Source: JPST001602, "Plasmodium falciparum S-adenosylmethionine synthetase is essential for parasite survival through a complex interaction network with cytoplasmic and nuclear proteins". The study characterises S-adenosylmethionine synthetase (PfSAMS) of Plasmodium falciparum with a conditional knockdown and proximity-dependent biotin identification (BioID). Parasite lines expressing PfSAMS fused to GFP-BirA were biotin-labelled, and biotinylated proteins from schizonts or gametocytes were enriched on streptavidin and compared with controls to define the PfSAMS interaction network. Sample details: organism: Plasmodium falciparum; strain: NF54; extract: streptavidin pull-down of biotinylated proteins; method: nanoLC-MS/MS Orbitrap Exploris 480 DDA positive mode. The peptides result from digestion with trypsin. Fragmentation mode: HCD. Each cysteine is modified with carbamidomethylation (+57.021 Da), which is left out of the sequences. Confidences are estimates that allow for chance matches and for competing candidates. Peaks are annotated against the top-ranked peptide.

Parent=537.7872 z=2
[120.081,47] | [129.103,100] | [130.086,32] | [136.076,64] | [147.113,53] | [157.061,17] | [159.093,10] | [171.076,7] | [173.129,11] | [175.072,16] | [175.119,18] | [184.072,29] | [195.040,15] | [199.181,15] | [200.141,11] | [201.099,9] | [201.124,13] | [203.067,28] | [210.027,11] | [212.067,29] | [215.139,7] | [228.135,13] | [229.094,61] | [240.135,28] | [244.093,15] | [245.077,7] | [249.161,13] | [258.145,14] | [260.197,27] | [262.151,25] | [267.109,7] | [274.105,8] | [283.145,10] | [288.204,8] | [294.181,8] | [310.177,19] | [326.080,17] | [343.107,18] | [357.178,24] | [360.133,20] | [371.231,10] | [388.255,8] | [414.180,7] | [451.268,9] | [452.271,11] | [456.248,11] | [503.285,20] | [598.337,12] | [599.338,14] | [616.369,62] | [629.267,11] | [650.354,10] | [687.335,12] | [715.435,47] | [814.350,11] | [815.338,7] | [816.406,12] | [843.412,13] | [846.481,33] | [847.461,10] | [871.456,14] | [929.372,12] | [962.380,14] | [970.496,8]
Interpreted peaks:
- 129.103: y(1)-H2O
- 130.086: y(1)-NH3
- 147.113: y(1)
- 201.099: a(2)
- 212.067: b(2)-NH3
- 229.094: b(2)
- 260.197: y(2)
- 343.107: b(3)-NH3
- 357.178: int LNE
- 360.133: b(3)
- 371.231: y(3)-H2O
- 456.248: int VLNE
- 503.285: y(4)
- 599.338: y(5)-NH3
- 616.369: y(5)
- 715.435: y(6)
- 846.481: y(7)
Rank 1: NNMVLNEIK 0.99
Modifications: none | Molecular formula: C45H79N13O15S | Calculated mass: 1073.5539 Da | Precursor mass error: +5.5 ppm | Share of listed intensity explained: 45% | Bond coverage: 6 of 8 | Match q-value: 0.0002 | Order taken from the database: N6-E7